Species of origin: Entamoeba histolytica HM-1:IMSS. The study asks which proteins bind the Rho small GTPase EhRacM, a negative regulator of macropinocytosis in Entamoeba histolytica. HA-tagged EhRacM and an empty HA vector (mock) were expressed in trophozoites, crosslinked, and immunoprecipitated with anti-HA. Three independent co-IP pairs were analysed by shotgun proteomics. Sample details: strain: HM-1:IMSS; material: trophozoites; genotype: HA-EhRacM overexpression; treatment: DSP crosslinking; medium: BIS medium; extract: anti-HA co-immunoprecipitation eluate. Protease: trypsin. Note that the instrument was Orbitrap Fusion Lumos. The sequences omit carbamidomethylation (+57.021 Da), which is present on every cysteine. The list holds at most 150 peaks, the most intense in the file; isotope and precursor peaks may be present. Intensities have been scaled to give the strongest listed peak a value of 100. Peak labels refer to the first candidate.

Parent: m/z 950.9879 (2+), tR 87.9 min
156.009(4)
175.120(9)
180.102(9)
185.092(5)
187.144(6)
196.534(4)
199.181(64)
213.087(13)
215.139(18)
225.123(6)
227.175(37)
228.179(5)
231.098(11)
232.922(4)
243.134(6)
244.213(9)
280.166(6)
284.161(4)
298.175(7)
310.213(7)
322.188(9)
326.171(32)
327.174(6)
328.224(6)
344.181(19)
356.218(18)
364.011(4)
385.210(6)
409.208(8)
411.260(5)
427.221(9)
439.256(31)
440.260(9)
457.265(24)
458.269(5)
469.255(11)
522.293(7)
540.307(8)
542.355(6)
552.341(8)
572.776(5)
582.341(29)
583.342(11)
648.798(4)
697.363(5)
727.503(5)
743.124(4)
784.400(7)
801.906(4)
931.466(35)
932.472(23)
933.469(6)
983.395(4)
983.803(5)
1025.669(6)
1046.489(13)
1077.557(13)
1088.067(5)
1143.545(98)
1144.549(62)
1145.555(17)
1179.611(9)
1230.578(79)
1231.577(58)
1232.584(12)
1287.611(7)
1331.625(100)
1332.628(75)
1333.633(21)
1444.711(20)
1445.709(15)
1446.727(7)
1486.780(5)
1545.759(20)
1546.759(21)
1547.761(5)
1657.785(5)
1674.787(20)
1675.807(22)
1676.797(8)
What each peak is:
175.120  y1
185.092  int(SP)
187.144  int(TL-CO)
199.181  a2
213.087  int(PD)
215.139  int(TL)
225.123  int(IE-H2O)
227.175  b2
228.179  b2+i
231.098  int(ET)
243.134  int(IE)
322.188  y2
326.171  int(IET-H2O)
327.174  int(IET-H2O)+i
328.224  a3
344.181  int(IET)
356.218  b3
439.256  b4-H2O
440.260  b4-H2O+i
457.265  b4
458.269  b4+i
469.255  y3
552.341  b5-H2O
582.341  y4
583.342  y4+i
697.363  y5
784.400  y6
931.466  y7
932.472  y7+i
933.469  y7+2i
1046.489  y8
1143.545  y9
1144.549  y9+i
1145.555  y9+2i
1230.578  y10
1231.577  y10+i
1232.584  y10+2i
1331.625  y11
1332.628  y11+i
1333.633  y11+2i
1444.711  y12
1445.709  y12+i
1545.759  y13
1546.759  y13+i
1547.761  y13+2i
1657.785  y14-NH3
1674.787  y14
Hits:
1. IIETLTSPDFSDLFFR (99%)
Modifications: none
Molecular formula: C89H133N19O27
Calculated mass: 1899.9618 Da
Mass error: -0.3 ppm
Explained intensity: 84%
Source protein: Ras guanine nucleotide exchange factor, putative (EHI_170600, C4M6V3)
Organism: Entamoeba histolytica
Stretches of unproven order: none